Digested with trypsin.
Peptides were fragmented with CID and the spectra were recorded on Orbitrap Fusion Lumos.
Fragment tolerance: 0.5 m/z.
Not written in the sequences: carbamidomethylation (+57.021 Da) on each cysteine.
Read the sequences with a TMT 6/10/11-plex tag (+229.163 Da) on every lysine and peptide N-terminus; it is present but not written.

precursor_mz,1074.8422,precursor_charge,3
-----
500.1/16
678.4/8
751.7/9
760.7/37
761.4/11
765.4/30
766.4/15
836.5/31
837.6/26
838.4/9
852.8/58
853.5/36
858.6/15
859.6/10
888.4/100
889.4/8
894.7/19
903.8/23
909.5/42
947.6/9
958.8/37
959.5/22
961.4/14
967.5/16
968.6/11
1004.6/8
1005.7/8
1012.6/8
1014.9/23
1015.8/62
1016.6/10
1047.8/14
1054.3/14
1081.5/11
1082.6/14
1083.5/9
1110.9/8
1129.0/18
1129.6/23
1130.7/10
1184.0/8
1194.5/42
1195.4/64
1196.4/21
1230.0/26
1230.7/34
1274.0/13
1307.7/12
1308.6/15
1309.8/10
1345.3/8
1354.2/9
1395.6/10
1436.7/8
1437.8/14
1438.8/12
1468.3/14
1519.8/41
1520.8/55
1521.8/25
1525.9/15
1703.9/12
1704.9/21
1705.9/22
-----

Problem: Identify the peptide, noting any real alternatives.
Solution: HTSSTDGTITSSDPGLEILNMASCDLDR
Reliability: 99%

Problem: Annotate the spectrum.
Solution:
678.4  y5
765.4  y6
836.5  y7
967.5  y8
1081.5  y9
1194.5  y10
1307.7  y11
1436.7  y12
1703.9  y15
852.8  y15++
1047.8  y19++
858.6  b6
1129.6  b9
1230.7  b10
1519.8  b13
760.7  b13++
958.8  b17++
1014.9  b18++
1129.0  b20++
1230.0  b22++
766.4  y6 13C
859.6  b6 13C
968.6  y8 13C
1130.7  b9 13C

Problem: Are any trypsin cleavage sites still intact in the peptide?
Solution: There are none.

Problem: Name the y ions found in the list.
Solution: y5, y6, y7, y8, y9, y10, y11, y12, y15 and y19.

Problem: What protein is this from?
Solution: Inositol 1,4,5-triphosphate receptor associated 2 (IRAG2, Q12912), residues 90 to 117.